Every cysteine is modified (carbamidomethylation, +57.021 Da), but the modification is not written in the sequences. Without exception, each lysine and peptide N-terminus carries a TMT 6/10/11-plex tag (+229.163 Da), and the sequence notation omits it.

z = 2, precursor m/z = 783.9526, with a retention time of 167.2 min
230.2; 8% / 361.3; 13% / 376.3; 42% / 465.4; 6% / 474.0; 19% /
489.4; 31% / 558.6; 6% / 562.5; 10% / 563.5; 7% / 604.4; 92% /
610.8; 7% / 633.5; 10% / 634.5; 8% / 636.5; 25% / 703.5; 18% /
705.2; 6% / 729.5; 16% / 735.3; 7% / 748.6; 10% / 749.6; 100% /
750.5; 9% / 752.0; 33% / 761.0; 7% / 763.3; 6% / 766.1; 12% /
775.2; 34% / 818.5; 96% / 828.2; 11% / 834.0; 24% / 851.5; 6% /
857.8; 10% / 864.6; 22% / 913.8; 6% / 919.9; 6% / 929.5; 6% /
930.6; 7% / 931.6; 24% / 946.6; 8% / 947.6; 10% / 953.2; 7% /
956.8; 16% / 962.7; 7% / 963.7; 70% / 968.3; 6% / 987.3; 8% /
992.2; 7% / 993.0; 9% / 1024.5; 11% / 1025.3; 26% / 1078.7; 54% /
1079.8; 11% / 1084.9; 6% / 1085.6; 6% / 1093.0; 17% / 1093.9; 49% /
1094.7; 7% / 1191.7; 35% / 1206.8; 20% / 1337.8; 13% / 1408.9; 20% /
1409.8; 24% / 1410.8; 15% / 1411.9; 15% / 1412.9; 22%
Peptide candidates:
#1 MQDVDLFIK (high, 99%)
PTMs: only the fixed ones
Calculated monoisotopic mass: 1565.8893 Da
Mass error: +0.9 ppm
Bonds covered: 6 of 8
Protein: O-phosphoseryl-tRNA(Sec) selenium transferase (SEPSECS, Q9HD40)
Protein's organism: Homo sapiens
Peaks accounted for: 361.3 = b1, 376.3 = y1, 489.4 = b2 or y2, 604.4 = b3, 636.5 = y3, 703.5 = b4, 749.6 = y4, 750.5 = y4 13C, 775.2 = prec-18^2, 818.5 = b5, 864.6 = y5, 931.6 = b6, 946.6 = y6-17, 963.7 = y6, 1078.7 = y7 or b7, 1191.7 = b8, 1206.8 = y8

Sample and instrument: The sample comes from Homo sapiens. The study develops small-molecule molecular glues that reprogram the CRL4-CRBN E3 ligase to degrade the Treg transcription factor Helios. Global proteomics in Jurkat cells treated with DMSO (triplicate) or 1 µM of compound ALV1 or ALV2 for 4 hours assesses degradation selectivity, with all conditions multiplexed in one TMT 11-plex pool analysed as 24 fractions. Sample conditions: run type: fraction series; strain: Jurkat; material: cells; health: T-cell acute lymphoblastic leukemia cell line; time: 4 hours; tmt channels: vehicle (DMSO) x3, ALV1 1 µM, ALV2 1 µM; fraction: 17. Digested with trypsin. The mass spectrometer used was Orbitrap Fusion Lumos, with CID as the fragmentation method. Fragment tolerance: 0.5 m/z.